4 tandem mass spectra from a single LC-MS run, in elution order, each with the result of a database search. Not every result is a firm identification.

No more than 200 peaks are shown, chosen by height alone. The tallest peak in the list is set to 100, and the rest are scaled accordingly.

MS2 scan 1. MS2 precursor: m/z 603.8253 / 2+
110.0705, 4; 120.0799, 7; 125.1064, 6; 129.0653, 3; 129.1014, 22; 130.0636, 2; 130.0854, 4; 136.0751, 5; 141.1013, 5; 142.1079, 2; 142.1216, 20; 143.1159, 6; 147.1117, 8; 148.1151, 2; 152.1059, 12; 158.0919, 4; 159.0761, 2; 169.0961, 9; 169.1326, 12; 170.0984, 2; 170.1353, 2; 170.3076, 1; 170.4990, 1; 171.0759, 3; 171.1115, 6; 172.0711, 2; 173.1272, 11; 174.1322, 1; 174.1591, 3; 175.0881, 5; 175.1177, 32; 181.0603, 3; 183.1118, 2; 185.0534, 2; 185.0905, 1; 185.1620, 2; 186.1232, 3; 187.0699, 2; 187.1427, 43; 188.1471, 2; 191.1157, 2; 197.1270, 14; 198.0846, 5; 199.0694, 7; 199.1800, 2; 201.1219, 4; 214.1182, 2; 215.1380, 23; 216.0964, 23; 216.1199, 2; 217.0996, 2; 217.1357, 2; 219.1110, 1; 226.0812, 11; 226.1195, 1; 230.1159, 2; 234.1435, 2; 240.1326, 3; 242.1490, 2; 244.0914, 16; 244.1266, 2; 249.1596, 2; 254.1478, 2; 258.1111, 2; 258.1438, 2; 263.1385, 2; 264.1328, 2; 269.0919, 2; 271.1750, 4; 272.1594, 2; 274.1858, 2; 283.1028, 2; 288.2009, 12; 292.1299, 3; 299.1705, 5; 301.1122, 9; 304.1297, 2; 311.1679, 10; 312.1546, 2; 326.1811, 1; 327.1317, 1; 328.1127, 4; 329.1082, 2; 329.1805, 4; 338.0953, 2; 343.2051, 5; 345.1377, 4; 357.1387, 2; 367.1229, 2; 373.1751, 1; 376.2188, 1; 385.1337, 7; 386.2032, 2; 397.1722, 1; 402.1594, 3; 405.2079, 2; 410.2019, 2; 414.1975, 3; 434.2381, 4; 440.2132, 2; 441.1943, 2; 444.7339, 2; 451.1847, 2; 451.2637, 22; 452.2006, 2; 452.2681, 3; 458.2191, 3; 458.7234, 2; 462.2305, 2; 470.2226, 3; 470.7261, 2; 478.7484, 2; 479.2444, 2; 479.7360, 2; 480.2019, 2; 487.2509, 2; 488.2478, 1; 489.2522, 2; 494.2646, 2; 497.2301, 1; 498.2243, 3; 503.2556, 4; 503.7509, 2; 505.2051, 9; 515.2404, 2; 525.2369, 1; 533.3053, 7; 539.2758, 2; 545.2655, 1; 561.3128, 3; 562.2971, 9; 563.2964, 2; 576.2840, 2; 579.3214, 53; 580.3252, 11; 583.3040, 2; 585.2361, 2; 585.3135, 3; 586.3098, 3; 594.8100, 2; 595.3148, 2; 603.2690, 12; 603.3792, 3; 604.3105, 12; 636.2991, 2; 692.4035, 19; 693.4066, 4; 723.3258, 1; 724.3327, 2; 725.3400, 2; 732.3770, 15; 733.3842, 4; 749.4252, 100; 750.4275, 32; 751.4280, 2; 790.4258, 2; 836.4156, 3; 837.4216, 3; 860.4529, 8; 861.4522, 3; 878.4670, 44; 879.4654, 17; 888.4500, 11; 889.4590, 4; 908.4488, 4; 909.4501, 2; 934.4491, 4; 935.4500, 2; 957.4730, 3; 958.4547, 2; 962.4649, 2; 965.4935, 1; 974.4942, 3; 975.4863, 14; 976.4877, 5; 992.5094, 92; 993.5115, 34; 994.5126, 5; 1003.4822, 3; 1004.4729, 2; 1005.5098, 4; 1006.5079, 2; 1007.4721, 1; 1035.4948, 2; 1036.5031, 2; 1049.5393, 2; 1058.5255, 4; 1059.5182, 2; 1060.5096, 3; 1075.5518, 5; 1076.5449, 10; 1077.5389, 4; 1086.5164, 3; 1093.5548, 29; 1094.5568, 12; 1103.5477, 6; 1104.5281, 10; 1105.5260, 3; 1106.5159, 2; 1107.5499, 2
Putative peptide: LTNEGIQYLR - very strong, 99%
Bond coverage: 9 of 9
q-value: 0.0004
Precursor neutral mass: 1205.636 Da
Fragment ions: y1 = 175.1177, y2 = 288.2009, y3 = 451.2637, y4 = 579.3214, y5 = 692.4035, y6 = 749.4252, y7 = 878.4670, y8 = 992.5094, y9 = 1093.5548, b2 = 215.1380, b3 = 329.1805, b4 = 458.2191, b5 = 515.2404, y1-NH3 = 158.0919, y2-NH3 = 271.1750, y3-NH3 = 434.2381, y4-H2O = 561.3128, y4-NH3 = 562.2971, y7-H2O = 860.4529, y8-H2O = 974.4942, y8-NH3 = 975.4863, y8-NH3²⁺ = 488.2478, y9-H2O = 1075.5518, b2-H2O = 197.1270, b3-H2O = 311.1679, b3-NH3 = 312.1546, b4-H2O = 440.2132, b4-NH3 = 441.1943, b5-H2O = 497.2301, a2 = 187.1427, a5 = 487.2509, p-NH3²⁺ = 595.3148, internal GI-CO = 143.1159, internal EG-CO = 159.0761, internal GI = 171.1115, internal EG = 187.0699, internal TN-H2O = 198.0846, internal TN = 216.0964, internal NE-H2O = 226.0812, internal IQ = 242.1490, internal NE = 244.0914, internal QY-CO = 264.1328, internal NEG-H2O = 283.1028, internal QY = 292.1299, internal GIQ = 299.1705, internal NEG = 301.1122, internal TNE = 345.1377, internal TNEG = 402.1594, internal IQY = 405.2079, internal NEGI = 414.1975, internal GIQY = 462.2305, Imm-Y = 136.0751, a2 iso1 = 188.1471, internal TN iso1 = 217.0996, y3 iso1 = 452.2681, y4-NH3 iso1 = 563.2964, y4 iso1 = 580.3252, y5 iso1 = 693.4066, y6 iso1 = 750.4275, y6 iso2 = 751.4280, y7-H2O iso1 = 861.4522, y7 iso1 = 879.4654, y8-NH3 iso1 = 976.4877, y8 iso1 = 993.5115, y8 iso2 = 994.5126, y9 iso1 = 1094.5568

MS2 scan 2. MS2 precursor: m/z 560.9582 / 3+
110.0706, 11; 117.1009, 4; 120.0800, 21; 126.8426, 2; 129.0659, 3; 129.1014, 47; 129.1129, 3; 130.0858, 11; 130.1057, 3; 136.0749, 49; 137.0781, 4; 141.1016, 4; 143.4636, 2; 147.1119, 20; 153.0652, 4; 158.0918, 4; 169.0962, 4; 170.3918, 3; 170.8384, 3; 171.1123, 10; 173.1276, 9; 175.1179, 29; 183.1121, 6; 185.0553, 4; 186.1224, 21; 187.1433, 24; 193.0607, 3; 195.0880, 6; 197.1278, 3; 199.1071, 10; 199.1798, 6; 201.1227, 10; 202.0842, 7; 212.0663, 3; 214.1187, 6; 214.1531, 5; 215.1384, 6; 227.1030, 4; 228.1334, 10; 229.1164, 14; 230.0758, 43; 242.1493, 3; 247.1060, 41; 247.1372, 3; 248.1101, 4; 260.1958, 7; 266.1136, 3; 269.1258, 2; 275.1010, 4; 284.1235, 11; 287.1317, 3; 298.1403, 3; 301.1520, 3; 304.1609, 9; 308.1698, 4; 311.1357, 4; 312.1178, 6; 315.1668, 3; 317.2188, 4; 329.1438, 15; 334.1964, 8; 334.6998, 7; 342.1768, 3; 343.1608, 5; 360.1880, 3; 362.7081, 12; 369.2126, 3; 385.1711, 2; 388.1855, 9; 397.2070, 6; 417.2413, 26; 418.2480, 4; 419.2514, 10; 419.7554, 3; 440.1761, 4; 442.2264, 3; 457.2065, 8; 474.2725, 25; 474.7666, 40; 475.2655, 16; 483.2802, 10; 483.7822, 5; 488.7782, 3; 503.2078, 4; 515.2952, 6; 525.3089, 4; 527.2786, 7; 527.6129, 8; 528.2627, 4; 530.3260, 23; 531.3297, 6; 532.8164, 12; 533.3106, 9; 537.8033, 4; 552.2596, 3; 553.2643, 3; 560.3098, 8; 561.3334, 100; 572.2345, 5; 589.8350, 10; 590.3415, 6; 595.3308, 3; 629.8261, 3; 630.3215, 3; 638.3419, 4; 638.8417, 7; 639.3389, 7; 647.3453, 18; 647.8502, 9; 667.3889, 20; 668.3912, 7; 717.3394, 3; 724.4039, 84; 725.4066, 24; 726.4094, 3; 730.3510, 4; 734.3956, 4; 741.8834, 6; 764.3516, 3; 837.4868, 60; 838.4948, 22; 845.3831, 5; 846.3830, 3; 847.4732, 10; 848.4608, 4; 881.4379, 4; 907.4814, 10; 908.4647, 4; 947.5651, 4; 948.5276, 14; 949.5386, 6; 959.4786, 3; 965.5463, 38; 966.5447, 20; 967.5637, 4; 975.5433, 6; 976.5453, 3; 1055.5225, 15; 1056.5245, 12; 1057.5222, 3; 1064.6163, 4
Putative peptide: [-18.0106]-EYLDNVQLGHILER - moderate, 75% / anything else - very weak, 25%
Precursor neutral mass: 1679.853 Da
Fragment ions: y1 = 175.1179, y2 = 304.1609, y3 = 417.2413, y4 = 530.3260, y5 = 667.3889, y5²⁺ = 334.1964, y6 = 724.4039, y6²⁺ = 362.7081, y7 = 837.4868, y7²⁺ = 419.2514, y8 = 965.5463, y8²⁺ = 483.2802, y9 = 1064.6163, y9²⁺ = 532.8164, y10²⁺ = 589.8350, y11²⁺ = 647.3453, b2 = 275.1010, b3 = 388.1855, b4 = 503.2078, y1-NH3 = 158.0918, y2-NH3 = 287.1317, y8-NH3 = 948.5276, y8-H2O²⁺ = 474.2725, y8-NH3²⁺ = 474.7666, y11-H2O²⁺ = 638.3419, y11-NH3²⁺ = 638.8417, a2 = 247.1060, a3 = 360.1880, internal LG = 171.1123, internal NV-CO = 186.1224, internal GH = 195.0880, internal LD-CO = 201.1227, internal NV = 214.1187, internal QL-CO = 214.1531, internal VQ = 228.1334, internal LD = 229.1164, internal DN = 230.0758, internal QL = 242.1493, internal LGH = 308.1698, internal DNV = 329.1438, internal NVQ = 342.1768, internal LDN = 343.1608, internal LDNV = 442.2264, Imm-H = 110.0706, Imm-R = 129.1129, Imm-Y = 136.0749, Imm-Y iso1 = 137.0781, a2 iso1 = 248.1101, y5²⁺ iso1 = 334.6998, y3 iso1 = 418.2480, y7²⁺ iso1 = 419.7554, y8-NH3²⁺ iso1 = 475.2655, y8²⁺ iso1 = 483.7822, y4 iso1 = 531.3297, y10²⁺ iso1 = 590.3415, y11-NH3²⁺ iso1 = 639.3389, y11²⁺ iso1 = 647.8502, y5 iso1 = 668.3912, y6 iso1 = 725.4066, y6 iso2 = 726.4094, y7 iso1 = 838.4948, y8-NH3 iso1 = 949.5386, y8 iso1 = 966.5447

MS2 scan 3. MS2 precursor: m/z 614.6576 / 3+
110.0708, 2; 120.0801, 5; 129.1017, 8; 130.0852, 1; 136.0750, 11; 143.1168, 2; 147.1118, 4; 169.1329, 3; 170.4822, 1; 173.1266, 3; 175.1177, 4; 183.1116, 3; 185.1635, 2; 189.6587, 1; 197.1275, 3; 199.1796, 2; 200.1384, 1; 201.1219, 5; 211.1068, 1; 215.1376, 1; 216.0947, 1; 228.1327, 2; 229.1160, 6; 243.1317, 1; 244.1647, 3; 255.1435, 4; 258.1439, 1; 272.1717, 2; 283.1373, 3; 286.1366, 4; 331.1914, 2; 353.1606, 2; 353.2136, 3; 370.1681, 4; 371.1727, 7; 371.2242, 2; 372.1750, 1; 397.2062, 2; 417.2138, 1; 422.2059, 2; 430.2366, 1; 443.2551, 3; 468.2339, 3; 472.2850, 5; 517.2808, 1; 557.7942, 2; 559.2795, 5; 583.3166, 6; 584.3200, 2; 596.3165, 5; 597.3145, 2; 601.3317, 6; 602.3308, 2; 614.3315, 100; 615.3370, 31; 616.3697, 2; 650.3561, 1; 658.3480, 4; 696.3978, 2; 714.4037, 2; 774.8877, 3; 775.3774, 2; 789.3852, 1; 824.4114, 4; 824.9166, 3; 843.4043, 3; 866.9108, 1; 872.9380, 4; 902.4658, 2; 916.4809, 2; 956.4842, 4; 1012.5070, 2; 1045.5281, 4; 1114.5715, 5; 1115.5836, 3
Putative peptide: not identified
Precursor neutral mass: 1840.951 Da

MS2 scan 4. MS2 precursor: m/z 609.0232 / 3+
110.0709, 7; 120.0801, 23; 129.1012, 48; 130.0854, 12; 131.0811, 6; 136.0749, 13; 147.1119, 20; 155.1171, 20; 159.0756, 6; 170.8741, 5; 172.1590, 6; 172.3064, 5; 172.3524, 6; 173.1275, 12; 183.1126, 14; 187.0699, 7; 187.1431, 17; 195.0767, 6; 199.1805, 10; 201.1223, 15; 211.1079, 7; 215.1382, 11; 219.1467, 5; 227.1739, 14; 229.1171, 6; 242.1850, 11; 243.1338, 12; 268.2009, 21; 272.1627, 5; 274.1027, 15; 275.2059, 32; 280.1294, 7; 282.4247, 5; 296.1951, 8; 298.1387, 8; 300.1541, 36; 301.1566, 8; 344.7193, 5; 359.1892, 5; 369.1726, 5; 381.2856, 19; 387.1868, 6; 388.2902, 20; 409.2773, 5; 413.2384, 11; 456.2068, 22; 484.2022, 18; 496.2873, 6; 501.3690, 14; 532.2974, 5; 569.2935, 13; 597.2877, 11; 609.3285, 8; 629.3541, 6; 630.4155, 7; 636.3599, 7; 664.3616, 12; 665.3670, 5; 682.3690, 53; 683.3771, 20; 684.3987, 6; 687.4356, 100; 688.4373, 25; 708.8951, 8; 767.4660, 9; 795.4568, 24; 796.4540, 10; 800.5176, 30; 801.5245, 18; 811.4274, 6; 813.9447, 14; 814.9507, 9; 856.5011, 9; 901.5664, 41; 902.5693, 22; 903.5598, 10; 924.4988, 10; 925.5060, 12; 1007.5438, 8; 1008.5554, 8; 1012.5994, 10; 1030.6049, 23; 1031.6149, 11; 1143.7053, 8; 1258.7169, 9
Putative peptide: ILS[-18.0106]ISADIETIGEILKK - moderate, 80% / ILSIS[-18.0106]ADIETIGEILKK - very weak, 5% / anything else - very weak, 15%
Precursor neutral mass: 1824.048 Da
Fragment ions (top candidate): y1 = 147.1119, y2 = 275.2059, y3 = 388.2902, y4 = 501.3690, y5 = 630.4155, y6 = 687.4356, y7 = 800.5176, y8 = 901.5664, y9 = 1030.6049, y11 = 1258.7169, y13²⁺ = 708.8951, b2 = 227.1739, b3 = 296.1951, b4 = 409.2773, b7 = 682.3690, b8 = 795.4568, b9 = 924.4988, y1-H2O = 129.1012, y1-NH3 = 130.0854, y9-H2O = 1012.5994, b7-H2O = 664.3616, b10-H2O = 1007.5438, a2 = 199.1805, a3 = 268.2009, a4 = 381.2856, a8 = 767.4660, internal SA-CO = 131.0811, internal LS[-18.0106]-CO = 155.1171, internal SA = 159.0756, internal IS-CO = 173.1275, internal LS[-18.0106] = 183.1126, internal AD = 187.0699, internal TI-CO = 187.1431, internal IS = 201.1223, internal TI = 215.1382, internal DI = 229.1171, internal LK = 242.1850, internal IE = 243.1338, internal SAD = 274.1027, internal ADI = 300.1541, internal ISAD = 387.1868, internal IGEI = 413.2384, internal ADI iso1 = 301.1566, b7-H2O iso1 = 665.3670, b7 iso1 = 683.3771, y6 iso1 = 688.4373, b8 iso1 = 796.4540, y7 iso1 = 801.5245, y8 iso1 = 902.5693, b9 iso1 = 925.5060, b10-H2O iso1 = 1008.5554, y9 iso1 = 1031.6149

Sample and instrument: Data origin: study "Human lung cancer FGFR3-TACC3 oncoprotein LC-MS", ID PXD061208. The sample was obtained from Homo sapiens. Recorded for this sample: strain: A549; material: cell lysate immunoprecipitate; extract: anti-FLAG immunoprecipitation. Digestion enzyme: trypsin. The fragmentation method was HCD, and the measurements were made on Orbitrap Exploris 480.